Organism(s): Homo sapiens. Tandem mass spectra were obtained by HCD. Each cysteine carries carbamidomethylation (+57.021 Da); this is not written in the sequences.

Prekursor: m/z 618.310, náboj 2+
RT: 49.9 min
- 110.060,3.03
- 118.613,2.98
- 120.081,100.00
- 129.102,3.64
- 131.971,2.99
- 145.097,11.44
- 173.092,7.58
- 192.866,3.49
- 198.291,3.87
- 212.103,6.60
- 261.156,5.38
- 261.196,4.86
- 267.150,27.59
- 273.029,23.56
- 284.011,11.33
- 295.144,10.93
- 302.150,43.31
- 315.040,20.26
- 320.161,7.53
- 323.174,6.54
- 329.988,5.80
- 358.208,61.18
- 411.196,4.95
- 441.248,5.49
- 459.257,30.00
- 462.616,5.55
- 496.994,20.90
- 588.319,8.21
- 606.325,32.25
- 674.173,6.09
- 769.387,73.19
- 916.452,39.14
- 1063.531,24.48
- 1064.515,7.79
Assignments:
261.156  y2 +NK
358.208  y3 +P
459.257  y4 +T
606.325  y5 +F
769.387  y6 +Y
916.452  y7 +F
1063.531  y8 +F
173.092  b2 +AT
320.161  b3 +F
129.102  y1-H2O
441.248  y4-H2O
588.319  y5-H2O
302.150  b3-H2O
145.097  a2
212.103  int(PN)
267.150  int(FF-CO)
295.144  int(FF)
120.081  Imm-F
Shortlist:
#1 ATFFYFTPNK (prob. 99%)
PTMs: none
Chemical formula: C62H82N12O15
Theoretical neutral mass: 1234.6023 Da
Residues whose order the peaks leave open: A1-T2, N9-K10